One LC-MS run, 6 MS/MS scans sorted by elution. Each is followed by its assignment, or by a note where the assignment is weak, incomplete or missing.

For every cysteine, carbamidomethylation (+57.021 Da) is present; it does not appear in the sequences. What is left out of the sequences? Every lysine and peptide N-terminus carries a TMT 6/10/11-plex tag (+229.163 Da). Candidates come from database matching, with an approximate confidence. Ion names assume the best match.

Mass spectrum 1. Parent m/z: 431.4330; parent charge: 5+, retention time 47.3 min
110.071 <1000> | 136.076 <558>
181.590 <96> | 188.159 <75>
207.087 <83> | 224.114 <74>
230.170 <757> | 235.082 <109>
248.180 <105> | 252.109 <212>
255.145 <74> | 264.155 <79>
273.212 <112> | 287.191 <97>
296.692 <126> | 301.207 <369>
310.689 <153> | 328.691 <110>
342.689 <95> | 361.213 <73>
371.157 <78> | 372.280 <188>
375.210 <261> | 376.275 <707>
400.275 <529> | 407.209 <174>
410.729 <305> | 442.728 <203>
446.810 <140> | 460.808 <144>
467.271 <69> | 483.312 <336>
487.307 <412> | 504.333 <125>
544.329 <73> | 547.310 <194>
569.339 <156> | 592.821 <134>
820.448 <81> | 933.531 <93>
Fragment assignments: 376.275 = y1, 504.333 = y2, 301.207 = b1, 400.275 = b2, 547.310 = b3, 342.689 = b4^2, 407.209 = b5^2, 442.728 = b6^2, 487.307 = y2-NH3, 483.312 = b3-CH4SO, 820.448 = b6-CH4SO, 933.531 = b7-CH4SO, 273.212 = a1, 372.280 = a2, 224.114 = internal HN-CO, 252.109 = internal HN, 110.071 = imm. H, 136.076 = imm. Y, 230.170 = intact tag
Likeliest peptide: AVM(ox)HEALHNHYTQK - firm, 99%
Explained intensity: 71%

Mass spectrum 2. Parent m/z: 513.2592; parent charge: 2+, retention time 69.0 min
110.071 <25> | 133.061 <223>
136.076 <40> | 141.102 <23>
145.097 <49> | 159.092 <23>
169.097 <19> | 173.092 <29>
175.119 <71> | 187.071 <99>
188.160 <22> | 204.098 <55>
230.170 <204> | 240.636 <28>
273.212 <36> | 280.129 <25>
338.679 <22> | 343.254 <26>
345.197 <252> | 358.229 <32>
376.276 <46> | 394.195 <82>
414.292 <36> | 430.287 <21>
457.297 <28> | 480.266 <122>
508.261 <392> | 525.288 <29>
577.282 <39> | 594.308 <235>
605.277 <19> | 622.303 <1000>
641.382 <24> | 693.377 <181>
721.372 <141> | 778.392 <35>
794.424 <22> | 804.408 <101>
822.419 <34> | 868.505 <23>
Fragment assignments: 133.061 = y1, 204.098 = y2, 345.197 = b1, 508.261 = b2, 622.303 = b3, 721.372 = b4, 822.419 = b5, 187.071 = y2-NH3, 605.277 = b3-NH3, 804.408 = b5-H2O, 480.266 = a2, 594.308 = a3, 693.377 = a4, 794.424 = a5, 145.097 = internal TA-CO, 173.092 = internal TA, 136.076 = imm. Y, 230.170 = intact tag
Likeliest peptide: DYNVTAN - firm, 99%
Explained intensity: 82%

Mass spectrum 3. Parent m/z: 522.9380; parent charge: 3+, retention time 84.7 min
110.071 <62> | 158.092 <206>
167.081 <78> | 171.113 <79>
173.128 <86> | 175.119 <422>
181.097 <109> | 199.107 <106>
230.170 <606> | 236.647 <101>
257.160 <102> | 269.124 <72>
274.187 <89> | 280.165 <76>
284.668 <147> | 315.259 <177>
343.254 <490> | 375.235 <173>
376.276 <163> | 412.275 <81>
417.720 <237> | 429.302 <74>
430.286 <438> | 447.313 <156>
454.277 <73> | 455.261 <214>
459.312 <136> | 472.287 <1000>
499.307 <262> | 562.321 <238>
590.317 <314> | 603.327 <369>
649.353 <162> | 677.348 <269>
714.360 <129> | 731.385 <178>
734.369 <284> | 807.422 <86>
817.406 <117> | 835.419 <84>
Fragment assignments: 175.119 = y1, 274.187 = y2, 375.235 = y3, 472.287 = y4, 236.647 = y4^2, 603.327 = y5, 731.385 = y6, 343.254 = b1, 430.286 = b2, 590.317 = b3, 677.348 = b4, 734.369 = b5, 835.419 = b6, 158.092 = y1-NH3, 257.160 = y2-NH3, 454.277 = y4-H2O, 455.261 = y4-NH3, 714.360 = y6-NH3, 412.275 = b2-H2O, 817.406 = b6-H2O, 315.259 = a1, 562.321 = a3, 649.353 = a4, 807.422 = a6, 171.113 = internal PT-CO, 181.097 = internal PT-H2O, 199.107 = internal PT, 230.170 = intact tag
Likeliest peptide: ISCSGTQMPTVR with an M+1 precursor - firm, 99%
Explained intensity: 81%

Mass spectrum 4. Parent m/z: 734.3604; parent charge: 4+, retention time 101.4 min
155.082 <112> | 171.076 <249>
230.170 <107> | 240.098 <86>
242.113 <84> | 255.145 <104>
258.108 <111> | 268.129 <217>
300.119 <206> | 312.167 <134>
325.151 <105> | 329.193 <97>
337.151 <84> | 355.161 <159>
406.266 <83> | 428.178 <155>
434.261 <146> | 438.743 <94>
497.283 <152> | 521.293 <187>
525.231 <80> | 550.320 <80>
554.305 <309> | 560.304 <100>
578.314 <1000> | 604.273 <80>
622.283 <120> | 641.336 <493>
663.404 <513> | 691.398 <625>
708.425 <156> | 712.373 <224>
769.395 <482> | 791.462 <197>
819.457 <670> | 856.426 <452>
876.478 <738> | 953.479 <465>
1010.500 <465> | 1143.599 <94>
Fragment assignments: 329.193 = y3, 497.283 = y5, 554.305 = y6, 641.336 = y7, 712.373 = y8, 769.395 = y9, 856.426 = y10, 953.479 = y11, 1010.500 = y12, 434.261 = b2, 521.293 = b3, 578.314 = b4, 691.398 = b5, 819.457 = b6, 876.478 = b7, 1143.599 = b10, 255.145 = y2-NH3, 312.167 = y3-NH3, 560.304 = b4-H2O, 406.266 = a2, 550.320 = a4, 663.404 = a5, 791.462 = a6, 155.082 = internal GP, 171.076 = internal P(ox)G, 240.098 = internal EQ-H2O, 242.113 = internal GPS, 258.108 = internal EQ, 268.129 = internal GPP(ox), 300.119 = internal P(ox)GE, 325.151 = internal GPP(ox)G, 355.161 = internal PP(ox)GS, 428.178 = internal P(ox)GEQ, 525.231 = internal P(ox)GPP(ox)GS, 230.170 = intact tag
Likeliest peptide: GFSGLQGPP(ox)GPP(ox)GSP(ox)GEQGPSGASGPAGPR - tentative, 60%

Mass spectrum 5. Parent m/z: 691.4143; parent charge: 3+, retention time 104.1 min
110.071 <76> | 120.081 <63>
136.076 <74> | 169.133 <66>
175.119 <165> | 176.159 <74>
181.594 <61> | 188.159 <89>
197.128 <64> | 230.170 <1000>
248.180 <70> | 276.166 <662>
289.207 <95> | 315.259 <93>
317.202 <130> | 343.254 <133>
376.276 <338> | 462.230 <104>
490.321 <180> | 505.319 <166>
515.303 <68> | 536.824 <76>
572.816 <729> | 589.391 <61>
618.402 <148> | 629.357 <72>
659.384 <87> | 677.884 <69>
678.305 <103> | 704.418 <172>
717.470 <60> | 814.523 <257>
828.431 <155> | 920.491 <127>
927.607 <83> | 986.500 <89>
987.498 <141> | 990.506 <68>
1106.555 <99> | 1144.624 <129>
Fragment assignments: 376.276 = y1, 505.319 = y2, 618.402 = y3, 717.470 = y4, 814.523 = y5, 927.607 = y6, 317.202 = b1, 515.303 = b5^2, 1144.624 = b6, 572.816 = b6^2, 629.357 = b7^2, 677.884 = b8^2, 289.207 = a1, 828.431 = internal PEKED, 230.170 = intact tag
Likeliest peptide: SPEKEDIPVIEK with an M+1 precursor - firm, 99%
Explained intensity: 54%

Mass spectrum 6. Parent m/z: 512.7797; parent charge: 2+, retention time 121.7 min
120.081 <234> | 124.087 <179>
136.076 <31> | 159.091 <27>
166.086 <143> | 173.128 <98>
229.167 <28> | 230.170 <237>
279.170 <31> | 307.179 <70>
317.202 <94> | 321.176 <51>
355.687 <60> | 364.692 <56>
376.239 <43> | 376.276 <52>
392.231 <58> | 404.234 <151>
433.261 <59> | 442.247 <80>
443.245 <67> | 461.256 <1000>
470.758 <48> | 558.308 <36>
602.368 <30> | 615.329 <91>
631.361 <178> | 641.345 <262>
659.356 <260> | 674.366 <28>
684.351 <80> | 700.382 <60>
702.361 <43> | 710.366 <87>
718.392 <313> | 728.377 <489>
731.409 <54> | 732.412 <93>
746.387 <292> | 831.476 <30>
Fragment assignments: 166.086 = y1, 279.170 = y2, 317.202 = b1, 404.234 = b2, 461.256 = b3, 558.308 = b4, 659.356 = b5, 746.387 = b6, 443.245 = b3-H2O, 641.345 = b5-H2O, 728.377 = b6-H2O, 376.239 = a2, 433.261 = a3, 631.361 = a5, 718.392 = a6, 120.081 = imm. F, 230.170 = intact tag
Likeliest peptide: SSGPTSLF - firm, 99%
Explained intensity: 73%

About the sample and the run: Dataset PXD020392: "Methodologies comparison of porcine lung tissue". Species sampled: Sus scrofa domesticus. Proteins were proteolysed with trypsin. Setup: Orbitrap Fusion Lumos, HCD.